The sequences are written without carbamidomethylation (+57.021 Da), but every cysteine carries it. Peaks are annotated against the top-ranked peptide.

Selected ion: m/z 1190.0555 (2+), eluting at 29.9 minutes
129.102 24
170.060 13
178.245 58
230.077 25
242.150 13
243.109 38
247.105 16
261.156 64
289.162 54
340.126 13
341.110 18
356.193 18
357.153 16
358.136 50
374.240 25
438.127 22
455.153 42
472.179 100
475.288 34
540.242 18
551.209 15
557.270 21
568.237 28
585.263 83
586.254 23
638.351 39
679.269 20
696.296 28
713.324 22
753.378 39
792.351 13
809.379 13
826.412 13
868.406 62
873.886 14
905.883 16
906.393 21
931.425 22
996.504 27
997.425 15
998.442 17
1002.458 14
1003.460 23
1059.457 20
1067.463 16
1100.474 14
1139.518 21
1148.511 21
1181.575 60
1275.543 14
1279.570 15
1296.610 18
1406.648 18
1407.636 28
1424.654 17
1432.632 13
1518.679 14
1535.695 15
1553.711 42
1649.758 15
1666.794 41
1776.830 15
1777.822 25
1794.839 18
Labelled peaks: {"261.16": "y2", "374.24": "y3", "475.29": "y4", "638.35": "y5", "753.38": "y6", "868.41": "y7", "996.50": "y8", "1181.58": "y10", "1296.61": "y11", "1553.71": "y13", "1666.79": "y14", "1794.84": "y15", "230.08": "b2", "358.14": "b3", "472.18": "b4", "585.26": "b5", "713.32": "b6", "826.41": "b7", "129.10": "y1-H2O", "1406.65": "y12-H2O", "1407.64": "y12-NH3", "1535.70": "y13-H2O", "1649.76": "y14-NH3", "1776.83": "y15-H2O", "1777.82": "y15-NH3", "340.13": "b3-H2O", "341.11": "b3-NH3", "455.15": "b4-NH3", "568.24": "b5-NH3", "696.30": "b6-NH3", "809.38": "b7-NH3", "557.27": "a5", "242.15": "internal IQ", "243.11": "internal NQ", "356.19": "internal QNI", "357.15": "internal NQN"}
Peptide matches:
  DNQNIQIEQDGQKDDYTLNK [99%]
Precursor error: -0.9 ppm
Explained intensity: 67%
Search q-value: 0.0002
From protein: Leucine-rich repeat domain-containing protein (CTM53_04995, A0AAJ3RSB0)
Organism: Prevotella intermedia
Stretches of unproven order: D1-N2, E8-Q9, G11-Q12, N19-K20

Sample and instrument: Organism(s): Prevotella intermedia ATCC 25611 = DSM 20706. Sample conditions: strain: ATCC 25611. Proteolysis: trypsin. These spectra were measured on Orbitrap Fusion Lumos.